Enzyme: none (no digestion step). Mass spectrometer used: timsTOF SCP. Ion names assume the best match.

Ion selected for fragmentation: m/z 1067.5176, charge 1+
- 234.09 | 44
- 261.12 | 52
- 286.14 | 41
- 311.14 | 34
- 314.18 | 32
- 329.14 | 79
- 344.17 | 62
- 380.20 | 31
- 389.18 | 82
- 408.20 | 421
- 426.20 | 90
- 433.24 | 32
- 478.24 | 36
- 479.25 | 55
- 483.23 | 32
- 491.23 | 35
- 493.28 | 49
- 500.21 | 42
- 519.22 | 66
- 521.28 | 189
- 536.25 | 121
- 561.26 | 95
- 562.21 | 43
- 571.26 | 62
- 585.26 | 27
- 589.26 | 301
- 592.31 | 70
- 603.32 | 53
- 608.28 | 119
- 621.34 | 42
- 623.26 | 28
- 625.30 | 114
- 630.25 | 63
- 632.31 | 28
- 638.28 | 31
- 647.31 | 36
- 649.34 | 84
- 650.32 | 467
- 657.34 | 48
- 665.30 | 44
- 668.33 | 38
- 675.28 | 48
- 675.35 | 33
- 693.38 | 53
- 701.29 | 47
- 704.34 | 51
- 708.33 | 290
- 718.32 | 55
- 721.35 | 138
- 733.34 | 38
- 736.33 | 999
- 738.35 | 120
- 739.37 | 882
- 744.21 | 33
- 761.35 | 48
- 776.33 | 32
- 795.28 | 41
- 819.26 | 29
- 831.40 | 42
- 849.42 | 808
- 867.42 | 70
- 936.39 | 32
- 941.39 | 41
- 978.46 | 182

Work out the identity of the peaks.
479.25 y4, 739.37 y6 +PY, 867.42 y7 +Q, 329.14 b3 +AEQ, 426.20 b4 +P, 589.26 b5 +Y, 736.33 b6 +F, 849.42 b7 +I, 978.46 b8 +E, 314.18 y3-H2O, 721.35 y6-H2O, 571.26 b5-H2O, 718.32 b6-H2O, 831.40 b7-H2O, 561.26 a5, 708.33 a6, 261.12 internal PY, 311.14 internal YF, 389.18 internal QPY, 408.20 internal PYF, 521.28 internal PYFI, 536.25 internal QPYF, 650.32 internal PYFIE

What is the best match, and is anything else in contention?
AEQPYFIEA
Certainty: very strong, 99%

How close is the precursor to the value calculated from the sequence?
The theoretical value, m/z 1067.5044, yields a relative error of +12.4 ppm.